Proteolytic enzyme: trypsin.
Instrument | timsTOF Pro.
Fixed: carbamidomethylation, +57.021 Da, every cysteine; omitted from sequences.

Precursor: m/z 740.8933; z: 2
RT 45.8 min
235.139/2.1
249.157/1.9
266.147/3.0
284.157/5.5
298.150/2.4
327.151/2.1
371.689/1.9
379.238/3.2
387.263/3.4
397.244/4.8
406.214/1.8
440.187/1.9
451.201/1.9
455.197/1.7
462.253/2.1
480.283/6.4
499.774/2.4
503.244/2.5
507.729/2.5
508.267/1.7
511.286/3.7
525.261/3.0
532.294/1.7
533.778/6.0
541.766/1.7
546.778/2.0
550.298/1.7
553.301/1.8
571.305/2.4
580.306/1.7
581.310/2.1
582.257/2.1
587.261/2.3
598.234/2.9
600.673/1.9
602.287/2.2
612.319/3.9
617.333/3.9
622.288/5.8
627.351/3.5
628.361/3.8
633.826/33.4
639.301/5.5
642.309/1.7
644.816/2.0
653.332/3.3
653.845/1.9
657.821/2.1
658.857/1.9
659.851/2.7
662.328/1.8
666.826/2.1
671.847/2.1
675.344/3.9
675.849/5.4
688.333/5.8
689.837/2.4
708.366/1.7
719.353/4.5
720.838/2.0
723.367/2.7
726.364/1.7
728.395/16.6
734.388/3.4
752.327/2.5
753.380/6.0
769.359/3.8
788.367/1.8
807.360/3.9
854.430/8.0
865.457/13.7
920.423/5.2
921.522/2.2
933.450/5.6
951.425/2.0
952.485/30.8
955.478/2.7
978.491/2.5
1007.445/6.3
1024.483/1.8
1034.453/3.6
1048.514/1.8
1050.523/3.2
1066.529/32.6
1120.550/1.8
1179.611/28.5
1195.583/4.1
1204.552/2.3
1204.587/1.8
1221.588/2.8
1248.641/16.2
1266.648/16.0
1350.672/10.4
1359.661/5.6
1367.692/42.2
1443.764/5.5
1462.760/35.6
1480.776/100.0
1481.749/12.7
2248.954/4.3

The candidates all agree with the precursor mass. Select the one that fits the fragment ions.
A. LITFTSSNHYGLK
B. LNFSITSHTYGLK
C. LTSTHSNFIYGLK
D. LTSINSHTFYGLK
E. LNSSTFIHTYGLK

D. Per candidate, the matched b and y ions number 4 for A, 3 for B, 6 for C, 13 for D and 4 for E.

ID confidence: 99%
Matched peaks:
  1480.776 precursor
  1367.692 y12
  633.826 y11 2+
  1066.529 y9
  952.485 y8
  1179.611 y10
  728.395 y6
  1248.641 y11-H2O
  1266.648 y11
  865.457 y7
  1350.672 y12-NH3
  854.430 b8
  480.283 y4
  753.380 b7
  284.157 b3-H2O
  675.849 y12-H2O 2+ isotope
  397.244 b4-H2O
  675.344 y12-H2O 2+
  511.286 b5-H2O
  627.351 y5
  525.261 y9-NH3 2+
  1221.588 b11
  1204.552 b11-NH3
  602.287 b11-H2O 2+
  581.310 y10-H2O 2+
  440.187 int(NSHT)
  1048.514 y9-H2O